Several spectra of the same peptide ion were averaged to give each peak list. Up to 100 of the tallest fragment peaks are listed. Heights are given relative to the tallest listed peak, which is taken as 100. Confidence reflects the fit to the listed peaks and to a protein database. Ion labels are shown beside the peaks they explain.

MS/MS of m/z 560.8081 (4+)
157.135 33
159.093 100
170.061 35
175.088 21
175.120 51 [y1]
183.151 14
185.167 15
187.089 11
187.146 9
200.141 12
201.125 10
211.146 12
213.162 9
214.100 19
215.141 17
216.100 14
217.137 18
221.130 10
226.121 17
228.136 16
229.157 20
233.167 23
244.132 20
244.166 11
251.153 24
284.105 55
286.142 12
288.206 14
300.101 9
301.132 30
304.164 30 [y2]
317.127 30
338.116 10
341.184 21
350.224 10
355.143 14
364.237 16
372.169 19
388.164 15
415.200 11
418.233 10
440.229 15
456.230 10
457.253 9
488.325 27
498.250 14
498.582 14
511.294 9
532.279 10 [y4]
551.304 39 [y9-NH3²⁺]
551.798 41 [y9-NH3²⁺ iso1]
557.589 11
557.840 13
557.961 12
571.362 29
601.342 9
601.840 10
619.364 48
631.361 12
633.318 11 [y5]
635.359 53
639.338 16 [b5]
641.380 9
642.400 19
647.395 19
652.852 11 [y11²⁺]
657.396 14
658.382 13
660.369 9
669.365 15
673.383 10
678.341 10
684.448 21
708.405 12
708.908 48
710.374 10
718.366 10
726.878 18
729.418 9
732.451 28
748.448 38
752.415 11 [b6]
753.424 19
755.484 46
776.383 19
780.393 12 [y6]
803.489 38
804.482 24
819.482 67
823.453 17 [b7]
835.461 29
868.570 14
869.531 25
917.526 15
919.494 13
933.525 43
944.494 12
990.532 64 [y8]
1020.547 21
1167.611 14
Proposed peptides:
1) KHMLELAIADKPLFTLDER: 99%
Molecular formula: C101H166N26O29S
Monoisotopic mass: 2239.2035 Da
Explained intensity: 15%
Bond coverage: 10 of 18
Residues the ladder does not order: K1-E5, A9-K11, P12-L13, L16-D17

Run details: The sample originates from Escherichia coli. The method of fragmentation was HCD.